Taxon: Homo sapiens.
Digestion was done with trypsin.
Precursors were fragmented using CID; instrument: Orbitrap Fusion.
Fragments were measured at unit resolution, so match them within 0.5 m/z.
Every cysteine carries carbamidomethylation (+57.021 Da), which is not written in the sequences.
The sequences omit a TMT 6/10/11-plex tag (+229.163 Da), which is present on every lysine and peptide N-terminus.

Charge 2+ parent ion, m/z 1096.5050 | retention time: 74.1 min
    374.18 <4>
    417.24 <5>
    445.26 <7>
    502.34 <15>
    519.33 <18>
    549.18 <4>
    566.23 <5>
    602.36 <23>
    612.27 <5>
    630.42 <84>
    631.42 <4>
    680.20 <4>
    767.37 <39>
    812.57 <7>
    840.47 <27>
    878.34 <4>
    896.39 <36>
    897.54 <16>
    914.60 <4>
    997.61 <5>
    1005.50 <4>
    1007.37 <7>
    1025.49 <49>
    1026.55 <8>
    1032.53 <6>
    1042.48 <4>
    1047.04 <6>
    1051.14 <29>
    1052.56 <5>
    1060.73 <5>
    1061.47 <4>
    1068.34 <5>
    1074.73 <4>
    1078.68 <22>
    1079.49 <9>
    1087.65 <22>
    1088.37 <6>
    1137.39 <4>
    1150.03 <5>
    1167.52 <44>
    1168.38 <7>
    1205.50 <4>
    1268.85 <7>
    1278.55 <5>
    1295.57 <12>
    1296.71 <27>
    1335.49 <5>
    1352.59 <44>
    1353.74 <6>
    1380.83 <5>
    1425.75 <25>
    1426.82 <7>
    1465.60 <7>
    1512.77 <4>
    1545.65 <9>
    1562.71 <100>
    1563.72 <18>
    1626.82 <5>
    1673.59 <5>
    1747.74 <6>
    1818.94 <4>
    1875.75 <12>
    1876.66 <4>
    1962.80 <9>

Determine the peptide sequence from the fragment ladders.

For precursor m/z 1096.5050 and charge 2+: neutral mass 2190.995 Da.

From the C-terminus, the y series, with water plus one proton (19.018) as its origin:
y? 566.23: +547.21 = an unread stretch
y? 680.20: +113.97 = N
y? 767.37: +87.17 = S
y? 896.39: +129.02 = E
y? 1025.49: +129.10 = E
y? 1167.52: +142.03 = tentatively A + A
y? 1295.57: +128.05 = Q
y? 1352.59: +57.02 = G
y? 1465.60: +113.01 = L/I
y? 1562.71: +97.11 = P
y? 1747.74: +185.03 = a gap, perhaps A + N, or G + Q
y? 1818.94: +71.20 = A
y? 1875.75: +56.81 = G
Gap from the last y ion to MH+: 316.25 = S with the terminal +229.16

b series, reading in from the N-terminus, initial value a proton (1.007):
b2 374.18: +373.17 = a gap, perhaps G + S, after taking off the terminal +229.16
b3 445.26: +71.08 = A
b4 502.34: +57.08 = G
b5 630.42: +128.08 = Q
b7 840.47: +210.05 = a gap, perhaps L/I + P
b8 897.54: +57.07 = G
b? 1296.71: +399.17 = an unread stretch
b? 1425.75: +129.04 = E
b? 1512.77: +87.02 = S
b? 1626.82: +114.05 = N
Delta (MH+ - H2O - last b): 547.17 = an unread stretch

Result: SGAGQPLGQ<gap 142.03>EESN<gap 547.21>, incomplete where a mass is shown. Each L may be isoleucine.

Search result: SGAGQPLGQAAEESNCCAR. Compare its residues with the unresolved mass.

AA weighs 142.074, for the gap of 142.03.
C(cam)C(cam)AR weighs 547.200, for the gap of 547.21.
Total: 2190.995 Da calculated, 2190.995 Da from the precursor.

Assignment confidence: almost certain
What each peak is:
374.18	b2
417.24	a3
445.26	b3
502.34	b4
566.23	y4
602.36	a5
612.27	b5-H2O
630.42	b5
631.42	b5 M+1
680.20	y5
767.37	y6
812.57	a7
840.47	b7
878.34	y7-H2O
896.39	y7
897.54	b8
997.61	a9
1007.37	y8-H2O
1025.49	y8
1026.55	y8 M+1
1078.68	b10-H2O
1079.49	b10-H2O M+1
1087.65	parent-H2O++
1167.52	y10
1168.38	y10 M+1
1278.55	y11-NH3
1295.57	y11
1296.71	b12
1335.49	y12-NH3
1352.59	y12
1353.74	y12 M+1
1425.75	b13
1426.82	b13 M+1
1465.60	y13
1512.77	b14
1545.65	y14-NH3
1562.71	y14
1563.72	y14 M+1
1626.82	b15
1747.74	y16
1818.94	y17
1875.75	y18
1876.66	y18 M+1